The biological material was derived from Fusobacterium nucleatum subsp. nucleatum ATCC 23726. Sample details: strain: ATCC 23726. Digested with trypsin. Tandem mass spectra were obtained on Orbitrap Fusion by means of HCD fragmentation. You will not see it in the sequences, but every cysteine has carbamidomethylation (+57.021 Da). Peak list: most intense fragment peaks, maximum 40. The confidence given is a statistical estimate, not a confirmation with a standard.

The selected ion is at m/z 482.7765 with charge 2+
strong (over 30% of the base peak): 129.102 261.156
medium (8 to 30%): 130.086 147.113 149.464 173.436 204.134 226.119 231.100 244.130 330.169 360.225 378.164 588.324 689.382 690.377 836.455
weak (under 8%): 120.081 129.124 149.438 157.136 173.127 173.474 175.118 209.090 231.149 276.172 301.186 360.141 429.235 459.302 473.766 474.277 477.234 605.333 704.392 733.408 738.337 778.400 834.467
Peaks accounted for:
147.113: y1
261.156: y2
360.225: y3
689.382: y6
836.455: y7
276.172: b2
605.333: b5
704.392: b6
129.102: y1-18
130.086: y1-17
244.130: y2-17
473.766: precursor-18^2
330.169: int TEV
378.164: int FTE
429.235: int TEVV
477.234: int FTEV
120.081: Imm-F
Candidate peptides:
1. KFTEVVNK, probability 99%
Mods: none; Chemical formula: C44H73N11O13; Backbone bonds with an ion: 5 of 7; Taxon: Fusobacterium nucleatum; Neutral mass: 963.538 Da